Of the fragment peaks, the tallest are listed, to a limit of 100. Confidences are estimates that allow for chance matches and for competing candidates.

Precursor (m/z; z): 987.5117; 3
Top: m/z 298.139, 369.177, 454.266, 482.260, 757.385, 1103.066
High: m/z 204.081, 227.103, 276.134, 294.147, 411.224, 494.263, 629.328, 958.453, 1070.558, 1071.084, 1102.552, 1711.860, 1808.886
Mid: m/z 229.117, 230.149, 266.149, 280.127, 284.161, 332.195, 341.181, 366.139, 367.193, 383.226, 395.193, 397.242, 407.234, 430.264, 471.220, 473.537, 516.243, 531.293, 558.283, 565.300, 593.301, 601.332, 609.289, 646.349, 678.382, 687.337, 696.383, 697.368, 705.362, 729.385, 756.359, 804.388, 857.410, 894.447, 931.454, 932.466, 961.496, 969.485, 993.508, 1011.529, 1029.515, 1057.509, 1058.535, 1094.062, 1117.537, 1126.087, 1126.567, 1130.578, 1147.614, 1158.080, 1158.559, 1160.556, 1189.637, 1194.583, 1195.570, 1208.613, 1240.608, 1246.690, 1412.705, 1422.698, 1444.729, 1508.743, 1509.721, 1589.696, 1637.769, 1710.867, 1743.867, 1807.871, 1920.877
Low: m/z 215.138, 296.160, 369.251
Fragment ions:
  294.147 y2
  407.234 y3
  494.263 y4
  609.289 y5
  756.359 y6
  857.410 y7
  958.453 y8
  1057.509 y9
  1194.583 y10
  1508.743 y14
  1637.769 y15
  1807.871 y17
  1102.552 y21^2+
  298.139 b3
  369.177 b4
  482.260 b5
  629.328 b6
  757.385 b7
  1103.066 b22^2+
  230.149 y2-64
  430.264 y4-64
  471.220 y8-17^2+
  1130.578 y10-64
  1158.080 y22-17^2+
  280.127 b3-18
  993.508 b20-17^2+
  1094.062 b22-18^2+
  341.181 a4
  454.266 a5
  601.332 a6
  227.103 int(PE)
  266.149 int(PSV-18)
  276.134 int(FQ)
  284.161 int(PSV)
  332.195 int(ALF)
  397.242 int(PSVL)
  411.224 int(PEAL)
Ranking:
* APEALFQPSVLGLESGGIHVTTFN(+0.98)SIM(+15.99)K: secure
PTMs: deamidation on N24 and oxidation on M27 | Calculated monoisotopic mass: 2959.5001 Da | Explained intensity: 61% | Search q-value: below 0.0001 | Neutral mass: 2959.513 Da | Residues the ladder does not order: A1-E3, P8-L11, G12-L13, S15-I18, M27-K28

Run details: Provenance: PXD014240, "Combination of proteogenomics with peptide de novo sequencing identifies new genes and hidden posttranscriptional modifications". Source organism: Sordaria macrospora. Recorded for this sample: strain: R19027 (wild type); genotype: wild type; genome: PRJNA391581; material: mycelium; time: 7 days; medium: BMM liquid medium; method: trypsin digestion, pH 8. Cleavage enzyme: trypsin.